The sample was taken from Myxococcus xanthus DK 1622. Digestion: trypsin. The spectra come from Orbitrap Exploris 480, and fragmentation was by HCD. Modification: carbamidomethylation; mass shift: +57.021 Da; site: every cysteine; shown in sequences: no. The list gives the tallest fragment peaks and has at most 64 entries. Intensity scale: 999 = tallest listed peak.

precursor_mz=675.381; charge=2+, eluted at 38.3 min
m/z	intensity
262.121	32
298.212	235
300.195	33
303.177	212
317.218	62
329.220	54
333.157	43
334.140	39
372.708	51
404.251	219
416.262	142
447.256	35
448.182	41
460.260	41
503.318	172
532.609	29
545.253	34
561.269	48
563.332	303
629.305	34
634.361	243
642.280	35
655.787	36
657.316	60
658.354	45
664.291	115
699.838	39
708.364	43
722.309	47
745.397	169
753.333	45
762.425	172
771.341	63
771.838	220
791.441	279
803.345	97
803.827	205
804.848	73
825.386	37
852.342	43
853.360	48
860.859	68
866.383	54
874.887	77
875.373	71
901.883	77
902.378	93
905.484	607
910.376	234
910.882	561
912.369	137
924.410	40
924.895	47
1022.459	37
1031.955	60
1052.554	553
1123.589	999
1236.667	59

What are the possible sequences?
LLAFNDLFIGAR
Chance of being right: 99%

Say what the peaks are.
[(262.12, "int. FN"), (298.21, "b3"), (303.18, "y3"), (333.16, "int. AFN"), (416.26, "y4"), (448.18, "int. AFND"), (563.33, "y5"), (791.44, "y7"), (905.48, "y8"), (1052.55, "y9"), (1123.59, "y10"), (1236.67, "y11")]